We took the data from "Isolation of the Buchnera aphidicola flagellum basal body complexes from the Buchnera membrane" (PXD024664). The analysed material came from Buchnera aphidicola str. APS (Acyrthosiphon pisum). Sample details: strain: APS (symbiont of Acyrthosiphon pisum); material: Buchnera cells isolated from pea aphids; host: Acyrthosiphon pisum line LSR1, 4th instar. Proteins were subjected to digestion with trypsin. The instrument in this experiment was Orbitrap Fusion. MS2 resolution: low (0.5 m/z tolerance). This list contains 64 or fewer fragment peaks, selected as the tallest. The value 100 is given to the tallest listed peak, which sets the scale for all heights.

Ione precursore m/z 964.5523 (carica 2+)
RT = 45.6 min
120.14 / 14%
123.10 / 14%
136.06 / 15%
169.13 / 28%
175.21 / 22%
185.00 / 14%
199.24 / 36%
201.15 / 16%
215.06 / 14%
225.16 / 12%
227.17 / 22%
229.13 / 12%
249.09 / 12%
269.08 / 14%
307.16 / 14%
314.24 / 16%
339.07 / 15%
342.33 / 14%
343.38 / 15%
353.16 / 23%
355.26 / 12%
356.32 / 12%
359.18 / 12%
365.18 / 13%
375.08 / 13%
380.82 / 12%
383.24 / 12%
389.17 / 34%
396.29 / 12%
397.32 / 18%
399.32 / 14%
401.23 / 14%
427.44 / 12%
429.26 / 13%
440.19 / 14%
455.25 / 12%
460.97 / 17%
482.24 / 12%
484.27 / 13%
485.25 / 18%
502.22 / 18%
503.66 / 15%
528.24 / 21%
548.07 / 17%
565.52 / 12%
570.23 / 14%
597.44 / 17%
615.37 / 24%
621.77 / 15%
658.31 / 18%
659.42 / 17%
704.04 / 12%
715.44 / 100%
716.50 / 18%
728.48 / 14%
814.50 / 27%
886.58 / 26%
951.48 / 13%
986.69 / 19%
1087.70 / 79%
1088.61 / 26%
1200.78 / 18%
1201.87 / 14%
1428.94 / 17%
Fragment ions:
m/z 389.17: y3
m/z 658.31: y6
m/z 715.44: y7
m/z 814.50: y8
m/z 986.69: y10
m/z 1087.70: y11
m/z 1200.78: y12
m/z 1428.94: y14
m/z 227.17: b2
m/z 314.24: b3
m/z 401.23: b4
m/z 615.37: b6
m/z 728.48: b7
m/z 383.24: b4-H2O
m/z 482.24: b5-H2O
m/z 597.44: b6-H2O
m/z 199.24: a2
m/z 716.50: y7 M+1
m/z 1088.61: y11 M+1
m/z 1201.87: y12 M+1
Top hit: IISSVDLITTAVGPTALEK
How sure: 0.99
Monoisotopic mass: 1927.0878 Da; Error: +1.2 ppm; Share of listed intensity explained: 45%; Cleavages seen: 12 of 18; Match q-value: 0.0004; Source protein: Mannitol-1-phosphate 5-dehydrogenase (mtlD, P57634)